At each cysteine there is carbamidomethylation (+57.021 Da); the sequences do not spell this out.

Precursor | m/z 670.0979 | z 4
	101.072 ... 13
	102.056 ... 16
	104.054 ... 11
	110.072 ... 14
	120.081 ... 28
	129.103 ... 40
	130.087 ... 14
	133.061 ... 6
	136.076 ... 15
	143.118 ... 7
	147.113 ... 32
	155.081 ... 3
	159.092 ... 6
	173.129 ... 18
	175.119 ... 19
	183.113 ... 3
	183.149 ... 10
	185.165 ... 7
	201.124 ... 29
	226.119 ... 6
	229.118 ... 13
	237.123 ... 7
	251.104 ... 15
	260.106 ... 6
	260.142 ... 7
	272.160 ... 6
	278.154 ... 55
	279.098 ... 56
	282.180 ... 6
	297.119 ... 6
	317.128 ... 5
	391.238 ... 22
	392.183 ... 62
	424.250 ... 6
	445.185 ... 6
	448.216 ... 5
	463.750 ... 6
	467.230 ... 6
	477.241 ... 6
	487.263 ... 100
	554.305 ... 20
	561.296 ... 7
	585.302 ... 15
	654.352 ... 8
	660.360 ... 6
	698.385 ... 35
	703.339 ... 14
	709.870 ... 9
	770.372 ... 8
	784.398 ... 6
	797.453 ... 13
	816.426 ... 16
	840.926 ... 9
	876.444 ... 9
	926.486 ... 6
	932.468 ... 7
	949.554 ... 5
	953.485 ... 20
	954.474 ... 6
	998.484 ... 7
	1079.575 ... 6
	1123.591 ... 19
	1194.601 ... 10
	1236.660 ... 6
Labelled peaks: 175.119 y1; 487.263 y4; 703.339 y6; 816.426 y7; 953.485 y8; 477.241 y8++; 1123.591 y10; 1236.660 y11; 654.352 y12++; 840.926 y16++; 876.444 y17++; 585.302 b6; 698.385 b7; 797.453 b8; 926.486 b9; 463.750 b9++; 709.870 y13-NH3++; 932.468 y18-NH3++; 282.180 internal-PAI; 317.128 internal-GMQ; 101.072 immonium Q; 102.056 immonium E; 104.054 immonium M; 110.072 immonium H
Match: SSNKPAIVEAGGMQALGLHLTDPSQR (prob. 0.99)
PTMs: none
Chemical formula: C113H189N35O38S
Precursor error: -1.1 ppm
Share of listed intensity explained: 40%
Bond coverage: 13 of 25
Protein's organism: Homo sapiens
Observed mass: 2676.362 Da
Order not fixed by the main ion series: S1-A6, G11-Q14, G17-L18, T21-D22, P23-Q25

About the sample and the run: Species: Homo sapiens. The sample: material: liver tissue; method: LC-MS/MS, Q Exactive HF. Note that fragmentation was by HCD.